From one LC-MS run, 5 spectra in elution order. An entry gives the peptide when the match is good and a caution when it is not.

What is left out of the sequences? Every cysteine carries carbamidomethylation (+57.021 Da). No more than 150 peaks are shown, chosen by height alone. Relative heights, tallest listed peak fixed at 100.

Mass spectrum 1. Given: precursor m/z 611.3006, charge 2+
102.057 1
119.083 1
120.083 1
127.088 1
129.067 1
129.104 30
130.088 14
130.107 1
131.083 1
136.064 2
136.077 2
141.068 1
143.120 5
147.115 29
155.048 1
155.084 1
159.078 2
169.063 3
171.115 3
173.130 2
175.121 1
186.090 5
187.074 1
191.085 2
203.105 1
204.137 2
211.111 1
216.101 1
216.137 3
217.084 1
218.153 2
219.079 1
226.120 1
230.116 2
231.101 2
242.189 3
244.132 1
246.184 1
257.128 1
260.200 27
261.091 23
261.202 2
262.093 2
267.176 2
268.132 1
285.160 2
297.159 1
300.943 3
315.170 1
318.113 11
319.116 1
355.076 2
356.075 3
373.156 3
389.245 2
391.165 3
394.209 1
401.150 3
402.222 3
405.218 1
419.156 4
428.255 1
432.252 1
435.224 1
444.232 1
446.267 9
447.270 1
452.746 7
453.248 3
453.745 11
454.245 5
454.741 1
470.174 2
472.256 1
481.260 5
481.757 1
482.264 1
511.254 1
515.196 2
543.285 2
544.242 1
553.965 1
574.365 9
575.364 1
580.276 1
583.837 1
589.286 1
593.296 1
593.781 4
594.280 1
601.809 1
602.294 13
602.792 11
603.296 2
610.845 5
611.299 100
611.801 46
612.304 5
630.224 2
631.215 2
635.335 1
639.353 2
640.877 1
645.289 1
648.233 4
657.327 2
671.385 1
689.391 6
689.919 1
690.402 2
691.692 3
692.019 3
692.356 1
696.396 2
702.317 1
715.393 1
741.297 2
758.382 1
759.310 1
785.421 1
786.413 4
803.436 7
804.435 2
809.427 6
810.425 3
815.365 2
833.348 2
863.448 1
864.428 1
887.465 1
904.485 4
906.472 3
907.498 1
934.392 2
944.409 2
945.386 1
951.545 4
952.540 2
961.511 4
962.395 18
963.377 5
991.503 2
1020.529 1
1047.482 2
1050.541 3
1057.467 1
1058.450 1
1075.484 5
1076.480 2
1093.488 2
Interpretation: YD[Dehydrated]GTNDKGELK
Estimated confidence: 60%
Other contenders: YD[Dehydrated]GTNDKGEIK [25%]
Leucine and isoleucine cannot be told apart here.
Precursor neutral mass: 1220.587 Da
Fragment ions (best match): p++ at 611.299; p++ 13C at 611.801; y1-H2O at 129.104; y1 at 147.115; y2 at 260.200; b2 at 261.091; b9 at 962.395; y1-NH3 at 130.088; p-H2O++ at 602.294; p-H2O++ 13C at 602.792; b3 at 318.113; y4 at 446.267; y5 at 574.365; y7 at 803.436; y8++ at 452.746; y6 at 689.391; b10 at 1075.484; y9++ at 481.260; p++ 13C2 at 612.304; y8 at 904.485; y9 at 961.511; y7-NH3 at 786.413; b6 at 648.233; b4-H2O at 401.150; y2-H2O at 242.189; y7++ at 402.222; int DK-CO at 216.137; y8++ 13C at 453.248; int GE-H2O at 169.063; y7 13C at 804.435; b2 13C at 262.093; y2 13C at 261.202; b6-H2O at 630.224; imm Y at 136.077; b5-H2O at 515.196; p-H2O++ 13C2 at 603.296; int GT at 159.078; a10 at 1047.482; b10 13C at 1076.480; b8 at 833.348; y3 at 389.245; int GT-CO at 131.083; y4-H2O at 428.255; b10-H2O at 1057.467; imm E at 102.057; int KGE at 315.170; y5 13C at 575.364; y1-H2O 13C at 130.107; y9++ 13C2 at 482.264; b7-NH3 at 759.310; y7-H2O at 785.421; y8-NH3 at 887.465; y9-H2O++ at 472.256; y8-NH3++ at 444.232; y9++ 13C at 481.757; y4 13C at 447.270; int DK at 244.132; int KGE-H2O at 297.159; b3 13C at 319.116; y6-H2O at 671.385; int GT-H2O at 141.068; int TN at 216.101; b10-NH3 at 1058.450; int D[Dehydrated]G at 155.048; int GE at 187.074

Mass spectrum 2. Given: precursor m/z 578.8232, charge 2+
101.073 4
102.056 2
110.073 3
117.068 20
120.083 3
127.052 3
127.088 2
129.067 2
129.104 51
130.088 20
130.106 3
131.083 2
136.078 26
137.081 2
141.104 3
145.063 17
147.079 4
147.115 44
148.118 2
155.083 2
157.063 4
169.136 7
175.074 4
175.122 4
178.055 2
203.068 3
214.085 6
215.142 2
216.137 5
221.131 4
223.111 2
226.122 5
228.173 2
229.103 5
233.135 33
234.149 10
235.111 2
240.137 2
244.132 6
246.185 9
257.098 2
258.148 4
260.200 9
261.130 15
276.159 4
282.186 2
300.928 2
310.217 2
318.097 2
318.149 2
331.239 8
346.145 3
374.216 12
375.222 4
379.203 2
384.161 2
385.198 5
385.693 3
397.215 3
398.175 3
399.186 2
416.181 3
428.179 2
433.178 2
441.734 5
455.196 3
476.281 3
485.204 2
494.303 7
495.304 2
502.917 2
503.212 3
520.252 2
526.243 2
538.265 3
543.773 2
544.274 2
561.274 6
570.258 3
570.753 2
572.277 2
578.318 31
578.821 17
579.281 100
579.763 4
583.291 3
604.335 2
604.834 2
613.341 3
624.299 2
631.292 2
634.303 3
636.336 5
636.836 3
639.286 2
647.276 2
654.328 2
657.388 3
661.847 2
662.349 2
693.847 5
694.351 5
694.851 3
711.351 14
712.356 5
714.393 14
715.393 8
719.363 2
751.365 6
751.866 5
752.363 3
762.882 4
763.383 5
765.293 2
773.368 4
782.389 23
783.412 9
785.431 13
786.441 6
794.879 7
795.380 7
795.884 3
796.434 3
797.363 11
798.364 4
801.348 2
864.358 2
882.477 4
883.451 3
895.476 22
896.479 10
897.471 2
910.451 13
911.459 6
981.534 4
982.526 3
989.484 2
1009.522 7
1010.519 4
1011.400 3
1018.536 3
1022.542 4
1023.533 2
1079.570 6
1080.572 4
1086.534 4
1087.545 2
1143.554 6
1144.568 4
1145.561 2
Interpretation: TFDRNYIVK picked at isotope +1
Estimated confidence: 95%
Modifications: none
Bond coverage: 5 of 8
Precursor neutral mass: 1155.632 Da (M+1 peak)
Fragment ions: y1-H2O at 129.104; y1 at 147.115; p++ at 578.318; imm Y at 136.078; y1-NH3 at 130.088; p++ 13C at 578.821; b7 at 910.451; b6 at 797.363; y2 at 246.185; b8 at 1009.522; b7 13C at 911.459; a2 at 221.131; b6 13C at 798.364; b8 13C at 1010.519; b3-H2O at 346.145; imm F at 120.083; y1-H2O 13C at 130.106; b5 at 634.303; b6++ at 399.186; b4 at 520.252; imm Y 13C at 137.081; y2-H2O at 228.173; y1 13C at 148.118

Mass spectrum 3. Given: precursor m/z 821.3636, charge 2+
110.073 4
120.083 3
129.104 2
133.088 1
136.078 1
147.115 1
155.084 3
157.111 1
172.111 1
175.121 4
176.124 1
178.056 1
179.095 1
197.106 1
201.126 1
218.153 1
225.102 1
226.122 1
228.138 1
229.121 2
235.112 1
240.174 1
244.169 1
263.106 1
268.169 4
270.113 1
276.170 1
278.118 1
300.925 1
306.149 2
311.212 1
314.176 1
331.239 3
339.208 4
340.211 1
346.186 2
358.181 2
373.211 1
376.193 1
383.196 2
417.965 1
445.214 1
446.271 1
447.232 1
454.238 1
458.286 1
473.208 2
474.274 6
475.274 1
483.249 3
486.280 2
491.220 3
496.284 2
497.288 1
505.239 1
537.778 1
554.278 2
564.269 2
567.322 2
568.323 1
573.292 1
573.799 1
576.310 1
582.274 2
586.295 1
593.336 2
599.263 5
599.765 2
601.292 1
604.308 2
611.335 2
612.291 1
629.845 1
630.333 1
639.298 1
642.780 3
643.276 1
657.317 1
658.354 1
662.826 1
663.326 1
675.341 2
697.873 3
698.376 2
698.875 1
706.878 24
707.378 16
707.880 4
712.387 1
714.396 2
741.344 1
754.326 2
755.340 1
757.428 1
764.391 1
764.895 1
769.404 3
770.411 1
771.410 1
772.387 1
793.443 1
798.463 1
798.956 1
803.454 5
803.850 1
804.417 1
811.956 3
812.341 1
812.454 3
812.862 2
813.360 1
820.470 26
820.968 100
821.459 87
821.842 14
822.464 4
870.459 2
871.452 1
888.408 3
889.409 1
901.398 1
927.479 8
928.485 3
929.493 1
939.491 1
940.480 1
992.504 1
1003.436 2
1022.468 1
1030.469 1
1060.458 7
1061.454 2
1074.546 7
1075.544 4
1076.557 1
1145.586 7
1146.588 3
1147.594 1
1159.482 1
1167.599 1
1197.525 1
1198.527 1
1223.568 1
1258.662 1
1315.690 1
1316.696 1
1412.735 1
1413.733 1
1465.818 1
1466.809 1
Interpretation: LN[Ammonia-loss]FSHGDFEEHGNR
Estimated confidence: 70%
Precursor neutral mass: 1640.713 Da
Fragment ions: y9 at 1060.458; y10++ at 599.263; y1 at 175.121; imm H at 110.073; imm F at 120.083; y11++ at 642.780; y4 at 483.249; y7 at 888.408; b7 at 754.326; y9 13C at 1061.454; y10++ 13C at 599.765; a5 at 554.278; b3 at 358.181; y3 at 346.186; y8 at 1003.436; b5 at 582.274; b5-H2O at 564.269; y5 at 612.291; y10 at 1197.525; y6 at 741.344; b6 at 639.298; y11++ 13C at 643.276; b10 at 1159.482; y7 13C at 889.409; b4 at 445.214; y10 13C at 1198.527; y1 13C at 176.124; b8 at 901.398; y1-H2O at 157.111

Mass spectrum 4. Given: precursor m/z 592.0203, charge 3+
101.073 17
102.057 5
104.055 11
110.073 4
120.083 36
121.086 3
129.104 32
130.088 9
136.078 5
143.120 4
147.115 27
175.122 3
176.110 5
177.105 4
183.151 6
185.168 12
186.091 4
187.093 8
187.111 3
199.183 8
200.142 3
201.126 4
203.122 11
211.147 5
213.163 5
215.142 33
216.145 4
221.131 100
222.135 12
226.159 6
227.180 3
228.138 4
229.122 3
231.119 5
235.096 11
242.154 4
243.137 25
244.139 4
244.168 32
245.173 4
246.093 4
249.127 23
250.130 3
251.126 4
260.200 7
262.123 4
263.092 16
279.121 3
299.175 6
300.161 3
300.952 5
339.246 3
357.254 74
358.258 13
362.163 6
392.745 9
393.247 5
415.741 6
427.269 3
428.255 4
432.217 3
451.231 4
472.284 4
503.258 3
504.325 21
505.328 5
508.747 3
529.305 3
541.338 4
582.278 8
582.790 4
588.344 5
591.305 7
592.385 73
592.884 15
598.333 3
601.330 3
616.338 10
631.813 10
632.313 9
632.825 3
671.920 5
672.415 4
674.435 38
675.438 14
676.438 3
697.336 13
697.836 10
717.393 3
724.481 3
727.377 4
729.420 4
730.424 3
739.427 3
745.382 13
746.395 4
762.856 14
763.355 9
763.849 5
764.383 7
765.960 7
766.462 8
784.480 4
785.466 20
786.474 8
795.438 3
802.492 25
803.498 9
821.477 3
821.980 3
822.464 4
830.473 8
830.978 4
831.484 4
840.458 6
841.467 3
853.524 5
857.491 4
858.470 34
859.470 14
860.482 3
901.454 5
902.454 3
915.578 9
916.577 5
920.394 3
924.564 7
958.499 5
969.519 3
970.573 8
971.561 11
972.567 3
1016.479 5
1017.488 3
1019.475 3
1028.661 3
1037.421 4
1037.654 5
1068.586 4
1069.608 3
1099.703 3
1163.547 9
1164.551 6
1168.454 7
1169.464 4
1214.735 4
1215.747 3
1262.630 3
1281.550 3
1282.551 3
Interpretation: IESTKDALIQGIFPLK picked at isotope +1
Estimated confidence: 99%
Modifications: none
Bond coverage: 13 of 15
Precursor neutral mass: 1773.039 Da (M+1 peak)
Fragment ions: y3 at 357.254; y6 at 674.435; imm F at 120.083; b8 at 858.470; a2 at 215.142; y1-H2O at 129.104; y1 at 147.115; b2 at 243.137; y7 at 802.492; y4 at 504.325; y7-NH3 at 785.466; imm Q at 101.073; b8 13C at 859.470; y6 13C at 675.438; b7 at 745.382; y3 13C at 358.258; b9 at 971.561; y1-NH3 at 130.088; y7 13C at 803.498; y8 at 915.578; y15++ at 830.473; y7-NH3 13C at 786.474; y14++ 13C at 766.462; y2 at 260.200; y14++ at 765.960; int IQG at 299.175; b8-H2O at 840.458; y4 13C at 505.328; y8 13C at 916.577; imm E at 102.057; y12++ at 671.920; a2 13C at 216.145; y15++ 13C at 830.978; int KDAL at 428.255; y11 at 1214.735; y15++ 13C2 at 831.484; b7-H2O at 727.377; b2 13C at 244.139; b9 13C at 972.567; y10 at 1099.703; y15-H2O++ at 821.477; y3-H2O at 339.246; y9 at 1028.661; int STKD at 432.217; y15-H2O++ 13C at 821.980; int DAL at 300.161; imm F 13C at 121.086; b8-H2O 13C at 841.467; y6 13C2 at 676.438; y11 13C at 1215.747

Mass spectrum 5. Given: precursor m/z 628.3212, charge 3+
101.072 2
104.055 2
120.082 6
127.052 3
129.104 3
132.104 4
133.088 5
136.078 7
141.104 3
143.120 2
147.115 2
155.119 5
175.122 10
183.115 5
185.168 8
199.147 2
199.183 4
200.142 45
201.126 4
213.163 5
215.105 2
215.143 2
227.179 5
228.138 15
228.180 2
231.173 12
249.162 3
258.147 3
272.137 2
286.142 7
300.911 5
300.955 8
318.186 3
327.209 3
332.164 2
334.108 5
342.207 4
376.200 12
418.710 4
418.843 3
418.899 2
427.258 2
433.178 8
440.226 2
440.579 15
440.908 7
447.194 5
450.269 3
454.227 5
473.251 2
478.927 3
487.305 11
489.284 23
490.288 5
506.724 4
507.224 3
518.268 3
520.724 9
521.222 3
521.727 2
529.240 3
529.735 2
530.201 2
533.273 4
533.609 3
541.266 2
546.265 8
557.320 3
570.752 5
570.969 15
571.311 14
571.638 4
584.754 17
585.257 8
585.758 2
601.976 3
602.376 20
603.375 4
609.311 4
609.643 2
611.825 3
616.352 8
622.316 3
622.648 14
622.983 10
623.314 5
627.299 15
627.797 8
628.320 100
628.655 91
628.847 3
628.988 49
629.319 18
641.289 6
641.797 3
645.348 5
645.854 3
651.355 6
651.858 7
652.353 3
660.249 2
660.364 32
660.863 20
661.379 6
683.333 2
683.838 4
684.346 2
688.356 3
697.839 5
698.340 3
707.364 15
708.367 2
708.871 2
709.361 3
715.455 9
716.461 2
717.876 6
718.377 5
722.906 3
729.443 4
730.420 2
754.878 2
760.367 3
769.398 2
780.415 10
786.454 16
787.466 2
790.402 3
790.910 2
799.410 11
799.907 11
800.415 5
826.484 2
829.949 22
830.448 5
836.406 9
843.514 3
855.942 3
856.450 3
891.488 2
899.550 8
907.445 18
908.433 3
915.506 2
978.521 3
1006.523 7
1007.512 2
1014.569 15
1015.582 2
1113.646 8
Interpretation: GDIYDPLVEQLLLSNR + a calcium ion in place of two protons (+37.947 Da) (site open)
Estimated confidence: 90%
Protein match: Glutamate--tRNA ligase (gltX, A0AAW8RAL4)
Organism: Carnobacterium divergens
Precursor neutral mass: 1881.942 Da
Fragment ions: p+++ at 628.320; p+++ 13C at 628.655; p+++ 13C2 at 628.988; y11++ at 660.364; y4 at 489.284; y11++ 13C at 660.863; y5 at 602.376; p+++ 13C3 at 629.319; y14+++ at 570.969; p-NH3+++ at 622.648; y3 at 376.200; y13++ 13C at 799.907; y13++ at 799.410; y1 at 175.122; p-NH3+++ 13C at 622.983; y6 at 715.455; imm Y at 136.078; y11-NH3++ at 651.858; b3 at 286.142; y11-H2O++ at 651.355; y12++ at 717.876; y13++ 13C2 at 800.415; y12++ 13C at 718.377; p-NH3+++ 13C2 at 623.314; y4 13C at 490.288; y15+++ at 609.311; y5 13C at 603.375; y13+++ at 533.273; y14++ 13C at 856.450; y14++ at 855.942; p-H2O+++ at 622.316; y11-NH3++ 13C at 652.353; y12-NH3++ at 709.361; y13-H2O++ at 790.402; y7 at 843.514; y13+++ 13C at 533.609; y10++ at 611.825; a3 at 258.147; y13-H2O++ 13C at 790.910; y15+++ 13C at 609.643; y2-NH3 at 272.137; imm Q at 101.072; y7-NH3 at 826.484; y6 13C at 716.461

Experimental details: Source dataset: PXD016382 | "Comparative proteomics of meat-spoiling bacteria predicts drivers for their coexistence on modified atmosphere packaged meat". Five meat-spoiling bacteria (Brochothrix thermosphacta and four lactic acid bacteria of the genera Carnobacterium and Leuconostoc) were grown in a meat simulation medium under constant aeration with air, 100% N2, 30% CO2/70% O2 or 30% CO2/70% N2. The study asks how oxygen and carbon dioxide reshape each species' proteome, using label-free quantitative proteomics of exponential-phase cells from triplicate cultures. Sample details: material: bacterial cells; medium: meat simulation medium; time: exponential growth phase. Proteins were subjected to digestion with trypsin. Fragment spectra were generated by HCD and measured on Q Exactive HF-X.